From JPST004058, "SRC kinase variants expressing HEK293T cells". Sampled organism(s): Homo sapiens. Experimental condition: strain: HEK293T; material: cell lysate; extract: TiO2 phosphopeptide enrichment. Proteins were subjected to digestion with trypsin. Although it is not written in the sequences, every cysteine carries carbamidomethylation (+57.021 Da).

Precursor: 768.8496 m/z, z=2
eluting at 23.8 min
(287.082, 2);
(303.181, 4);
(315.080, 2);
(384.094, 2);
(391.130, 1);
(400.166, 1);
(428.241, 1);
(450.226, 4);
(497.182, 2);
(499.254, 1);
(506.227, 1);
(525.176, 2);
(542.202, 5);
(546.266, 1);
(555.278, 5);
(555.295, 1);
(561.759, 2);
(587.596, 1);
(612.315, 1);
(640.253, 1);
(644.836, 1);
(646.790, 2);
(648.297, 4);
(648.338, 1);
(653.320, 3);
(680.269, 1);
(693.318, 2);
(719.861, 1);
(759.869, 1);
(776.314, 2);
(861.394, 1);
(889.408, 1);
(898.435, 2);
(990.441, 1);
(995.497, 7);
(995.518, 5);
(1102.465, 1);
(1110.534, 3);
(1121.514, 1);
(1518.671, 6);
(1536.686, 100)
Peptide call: Y[Phospho]AINPHLTEDQR - 0.99
Modifications: phosphorylation on Y1; Elemental formula: C63H98N19O24P; Monoisotopic mass: 1535.6770 Da; Share of listed intensity explained: 75%; Backbone bonds with an ion: 8 of 11; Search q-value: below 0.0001; Protein match: RNA-binding protein NOB1 (NOB1, Q9ULX3); Location: 334-345; Protein's organism: Homo sapiens; Neutral mass: 1535.685 Da
Annotated peaks:
1536.686	p
995.497	y(8)
555.278	y(9)^2
542.202	b(4)
648.297	y(5)
303.181	y(2)
776.314	b(6)
287.082	a(2)
315.080	b(2)
898.435	y(7)
525.176	b(4)-NH3
546.266	y(9)-H2O^2
719.861	p-H3PO4^2
889.408	b(7)
990.441	b(8)
400.166	a(3)
1102.465	b(9)-NH3